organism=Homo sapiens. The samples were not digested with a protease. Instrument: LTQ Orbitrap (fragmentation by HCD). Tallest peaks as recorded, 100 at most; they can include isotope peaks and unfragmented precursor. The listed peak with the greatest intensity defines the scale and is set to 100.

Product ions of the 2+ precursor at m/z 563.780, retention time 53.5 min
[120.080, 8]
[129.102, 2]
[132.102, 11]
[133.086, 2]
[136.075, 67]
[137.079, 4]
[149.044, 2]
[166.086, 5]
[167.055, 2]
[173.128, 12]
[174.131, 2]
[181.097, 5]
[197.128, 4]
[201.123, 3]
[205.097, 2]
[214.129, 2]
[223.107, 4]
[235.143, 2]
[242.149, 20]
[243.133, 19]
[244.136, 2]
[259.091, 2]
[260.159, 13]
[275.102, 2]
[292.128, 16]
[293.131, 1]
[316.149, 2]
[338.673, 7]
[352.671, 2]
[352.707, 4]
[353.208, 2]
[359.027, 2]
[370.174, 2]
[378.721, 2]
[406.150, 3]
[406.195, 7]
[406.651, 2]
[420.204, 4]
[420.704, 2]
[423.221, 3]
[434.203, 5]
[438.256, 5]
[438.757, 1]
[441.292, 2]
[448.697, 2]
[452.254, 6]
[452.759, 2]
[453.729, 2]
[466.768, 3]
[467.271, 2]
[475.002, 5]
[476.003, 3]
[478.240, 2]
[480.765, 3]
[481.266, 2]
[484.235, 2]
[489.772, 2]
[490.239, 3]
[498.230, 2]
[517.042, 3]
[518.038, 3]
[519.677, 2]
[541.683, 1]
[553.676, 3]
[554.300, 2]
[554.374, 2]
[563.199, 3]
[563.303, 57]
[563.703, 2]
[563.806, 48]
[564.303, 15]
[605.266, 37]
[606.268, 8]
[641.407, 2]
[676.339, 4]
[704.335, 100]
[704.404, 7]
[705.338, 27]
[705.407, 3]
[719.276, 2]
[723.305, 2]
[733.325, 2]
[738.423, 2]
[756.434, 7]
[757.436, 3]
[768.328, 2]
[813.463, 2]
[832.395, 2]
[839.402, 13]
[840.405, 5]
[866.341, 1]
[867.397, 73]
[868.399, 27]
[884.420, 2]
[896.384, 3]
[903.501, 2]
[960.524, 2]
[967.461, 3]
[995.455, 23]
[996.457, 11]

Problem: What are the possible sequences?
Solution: GRFEDVYQL
Certainty: near certain
Runners-up: nothing close

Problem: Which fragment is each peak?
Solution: b6 704.335; b7 867.397; imm Y 136.075; b5 605.266; b6 13C 705.338; b7 13C 868.399; b8 995.455; y2-H2O 242.149; y2-NH3 243.133; int. YQ 292.128; a7 839.402; y2 260.159; b8 13C 996.457; y1 132.102; imm F 120.080; b5 13C 606.268; y3-NH3 406.195; a7 13C 840.405; b7++ 434.203; a6 676.339; imm Y 13C 137.079; b4 490.239; a8 967.461; y3 423.221; b6++ 352.671; b2 214.129; b8++ 498.230; y2-NH3 13C 244.136; int. YQ 13C 293.131

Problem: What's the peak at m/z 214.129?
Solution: That's b2 at m/z 214.129, in other words the first 2 residues (GR), charge 1+.

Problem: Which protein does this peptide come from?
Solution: MAP kinase-interacting serine/threonine-protein kinase 2 (MKNK2, Q9HBH9), residues 77 to 85.

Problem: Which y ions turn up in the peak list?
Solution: y1, y2 and y3.

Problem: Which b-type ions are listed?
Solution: b2, b4, b5, b6, b7 and b8.